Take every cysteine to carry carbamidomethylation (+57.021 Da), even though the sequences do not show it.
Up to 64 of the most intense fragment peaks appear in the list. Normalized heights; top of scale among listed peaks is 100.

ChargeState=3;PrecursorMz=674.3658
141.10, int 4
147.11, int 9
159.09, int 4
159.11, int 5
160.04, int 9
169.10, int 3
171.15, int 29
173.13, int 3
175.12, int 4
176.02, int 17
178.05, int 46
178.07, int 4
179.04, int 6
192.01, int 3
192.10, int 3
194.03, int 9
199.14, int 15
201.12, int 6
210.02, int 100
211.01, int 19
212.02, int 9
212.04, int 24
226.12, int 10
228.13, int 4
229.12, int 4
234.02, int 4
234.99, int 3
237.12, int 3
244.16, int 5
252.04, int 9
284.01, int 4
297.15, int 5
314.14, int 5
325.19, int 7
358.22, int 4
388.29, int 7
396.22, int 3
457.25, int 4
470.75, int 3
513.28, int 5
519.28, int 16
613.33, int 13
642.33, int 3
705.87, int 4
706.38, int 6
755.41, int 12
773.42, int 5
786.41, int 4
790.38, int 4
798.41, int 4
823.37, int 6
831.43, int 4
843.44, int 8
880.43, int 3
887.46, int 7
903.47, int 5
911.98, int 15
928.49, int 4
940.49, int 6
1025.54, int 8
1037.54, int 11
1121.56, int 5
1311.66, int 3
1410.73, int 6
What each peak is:
147.11 → y1 +K
388.29 → y3 +LK
1311.66 → y10
1410.73 → y11 +V
705.87 → y11++
755.41 → y12++ +V
911.98 → y15++ +ANQ
199.14 → b2 +VV
903.47 → y15-NH3++
171.15 → a2
706.38 → y11++ M+1
Candidate: VVANQVVDNYYRPDLKK
Chance of being right: 0.90
Chemical formula: C91H145N25O27
Calculated mass: 2020.0742 Da
Matched intensity: 19%
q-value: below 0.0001
Precursor neutral mass: 2020.076 Da
Order not shown by the fragments: A3-Q5, D8-D14, L15-K16

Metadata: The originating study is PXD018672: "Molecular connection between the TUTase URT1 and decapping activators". Origin (species): Arabidopsis thaliana. The protease here was trypsin.